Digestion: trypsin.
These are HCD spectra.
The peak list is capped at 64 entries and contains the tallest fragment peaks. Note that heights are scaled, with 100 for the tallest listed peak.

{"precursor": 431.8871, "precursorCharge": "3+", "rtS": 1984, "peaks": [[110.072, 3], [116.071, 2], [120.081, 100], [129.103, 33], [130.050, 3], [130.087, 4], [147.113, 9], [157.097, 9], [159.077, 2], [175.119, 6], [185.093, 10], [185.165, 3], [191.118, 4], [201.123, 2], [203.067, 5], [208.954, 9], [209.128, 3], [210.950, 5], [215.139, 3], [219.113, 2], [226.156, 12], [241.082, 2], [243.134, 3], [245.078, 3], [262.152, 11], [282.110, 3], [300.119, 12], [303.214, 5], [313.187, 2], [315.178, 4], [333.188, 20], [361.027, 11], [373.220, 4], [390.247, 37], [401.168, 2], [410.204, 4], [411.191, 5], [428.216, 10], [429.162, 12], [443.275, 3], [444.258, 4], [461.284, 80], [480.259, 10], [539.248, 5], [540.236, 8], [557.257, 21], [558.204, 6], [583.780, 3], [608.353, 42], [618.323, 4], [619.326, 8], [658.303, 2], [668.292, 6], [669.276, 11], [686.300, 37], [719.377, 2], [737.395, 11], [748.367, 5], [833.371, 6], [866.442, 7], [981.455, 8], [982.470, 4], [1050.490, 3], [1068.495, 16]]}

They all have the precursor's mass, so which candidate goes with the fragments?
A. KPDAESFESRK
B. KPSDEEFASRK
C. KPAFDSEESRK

(B)
b and y ions matched: 5 for A, 15 for B and 6 for C.

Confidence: 99%
Labelled peaks: imm(F) at 120.08 | y1-H2O at 129.10 | y1-NH3 at 130.09 | y1 at 147.11 | b3++ at 157.10 | internal AS at 159.08 | internal PS at 185.09 | internal FA-CO at 191.12 | internal SD at 203.07 | b2-NH3 at 209.13 | internal FA at 219.11 | b2 at 226.16 | internal DE at 245.08 | internal PSD-H2O at 282.11 | internal PSD at 300.12 | y2 at 303.21 | b3 at 313.19 | internal ASR at 315.18 | y3-NH3 at 373.22 | y3 at 390.25 | b4-H2O at 410.20 | b4-NH3 at 411.19 | b4 at 428.22 | internal PSDE at 429.16 | y4-H2O at 443.28 | y4-NH3 at 444.26 | y4 at 461.28 | b5-H2O at 539.25 | b5-NH3 at 540.24 | b5 at 557.26 | internal PSDEE at 558.20 | y5 at 608.35 | a6 at 658.30 | b6-H2O at 668.29 | b6-NH3 at 669.28 | b6 at 686.30 | y6 at 737.40 | b7 at 833.37 | y7 at 866.44 | y9-H2O at 1050.49 | y9 at 1068.50